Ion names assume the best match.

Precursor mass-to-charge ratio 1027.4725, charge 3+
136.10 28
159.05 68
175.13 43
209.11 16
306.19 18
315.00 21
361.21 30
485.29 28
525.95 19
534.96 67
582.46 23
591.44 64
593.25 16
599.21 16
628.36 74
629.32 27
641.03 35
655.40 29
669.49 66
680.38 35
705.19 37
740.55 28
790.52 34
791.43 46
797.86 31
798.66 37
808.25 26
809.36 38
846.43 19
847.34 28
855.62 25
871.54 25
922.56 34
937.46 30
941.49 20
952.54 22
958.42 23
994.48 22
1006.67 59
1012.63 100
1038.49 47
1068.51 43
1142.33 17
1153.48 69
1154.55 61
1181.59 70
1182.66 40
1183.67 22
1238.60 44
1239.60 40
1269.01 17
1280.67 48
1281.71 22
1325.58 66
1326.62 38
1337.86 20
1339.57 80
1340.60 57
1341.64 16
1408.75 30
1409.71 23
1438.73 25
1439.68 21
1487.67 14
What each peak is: [(175.13, "y1 +R"), (361.21, "y3 +AD"), (593.25, "y5 +TM"), (680.38, "y6 +S"), (809.36, "y7 +E"), (937.46, "y8 +Q"), (1038.49, "y9 +T"), (1153.48, "y10 +D"), (1339.57, "y11 +W"), (485.29, "b4"), (1068.51, "b9"), (534.96, "b9++"), (1181.59, "b10 +L"), (591.44, "b10++"), (1280.67, "b11 +V"), (641.03, "b11++"), (669.49, "b12++ +G"), (1408.75, "b13 +A"), (705.19, "b13++"), (797.86, "b14++ +W"), (871.54, "b15++ +F"), (582.46, "b5 or b10-H2O++"), (941.49, "a8 or y16-H2O++"), (159.05, "Imm-W"), (1154.55, "y10 13C"), (1182.66, "b10 13C"), (1281.71, "b11 13C"), (1340.60, "y11 13C"), (1409.71, "b13 13C")]
Peptide: QEARPEEEVLVGAWFWDTQESTMADR, secure, 99%
Molecular formula: C134H198N36O46S
Calculated mass: 3079.3982 Da
Share of listed intensity explained: 53%
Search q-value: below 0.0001
Protein: G-protein coupled receptor-associated sorting protein 1 (Gprasp1, Q5U4C1)
Location: 393-418
Observed mass: 3079.396 Da

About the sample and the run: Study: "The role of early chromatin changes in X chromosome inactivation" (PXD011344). The sample originates from Mus musculus. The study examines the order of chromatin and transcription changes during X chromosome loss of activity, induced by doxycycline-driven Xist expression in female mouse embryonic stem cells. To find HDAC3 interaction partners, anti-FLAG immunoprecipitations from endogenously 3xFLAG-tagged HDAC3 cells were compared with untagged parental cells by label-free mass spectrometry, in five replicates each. Conditions of this sample: strain: TX1072 female embryonic stem cell line or derived clone; material: embryonic stem cell nuclear extract; extract: anti-FLAG immunoprecipitation, on-bead digest. The peptides result from digestion with trypsin. Spectra from Orbitrap Fusion, fragmentation method HCD. Fragments were measured at unit resolution, so match them within 0.5 m/z.